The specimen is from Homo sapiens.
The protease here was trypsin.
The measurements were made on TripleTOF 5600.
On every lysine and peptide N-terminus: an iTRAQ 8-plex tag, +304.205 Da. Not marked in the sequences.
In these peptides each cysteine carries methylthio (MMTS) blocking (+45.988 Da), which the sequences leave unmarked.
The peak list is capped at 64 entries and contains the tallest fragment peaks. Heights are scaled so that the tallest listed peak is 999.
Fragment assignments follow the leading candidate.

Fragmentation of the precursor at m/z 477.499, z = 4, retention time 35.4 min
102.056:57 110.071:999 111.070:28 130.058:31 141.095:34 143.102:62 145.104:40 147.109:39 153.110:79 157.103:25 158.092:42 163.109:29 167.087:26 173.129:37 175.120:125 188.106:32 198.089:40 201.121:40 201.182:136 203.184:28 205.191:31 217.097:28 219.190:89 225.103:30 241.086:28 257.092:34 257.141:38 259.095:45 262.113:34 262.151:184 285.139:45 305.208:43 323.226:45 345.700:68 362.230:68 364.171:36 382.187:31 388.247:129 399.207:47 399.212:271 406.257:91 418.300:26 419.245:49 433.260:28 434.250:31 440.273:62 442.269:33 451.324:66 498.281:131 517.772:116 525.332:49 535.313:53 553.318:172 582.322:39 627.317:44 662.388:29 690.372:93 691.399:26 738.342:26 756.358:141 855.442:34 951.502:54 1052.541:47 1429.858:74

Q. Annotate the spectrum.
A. 175.12 (y_1+), 262.15 (y_2+), 399.21 (y_3+), 498.28 (y_4+), 627.32 (y_5+), 756.36 (y_6+), 855.44 (y_7+), 406.26 (b_1+), 553.32 (b_2+), 345.70 (b_3++), 951.50 (b_5+), 1052.54 (b_6+), 158.09 (y_1-NH3+), 382.19 (y_3-NH3+), 738.34 (y_6-H2O+), 535.31 (b_2-H2O+), 517.77 (b_6-H2O++), 525.33 (a_2+), 662.39 (a_3+), 259.10 (int(EE)), 102.06 (immonium E), 110.07 (immonium H)

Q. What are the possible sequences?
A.
#1 TFHFNTVEEVHSR [firm, 99%]

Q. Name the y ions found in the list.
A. y1, y2, y3, y4, y5, y6 and y7.

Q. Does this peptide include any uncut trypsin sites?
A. No.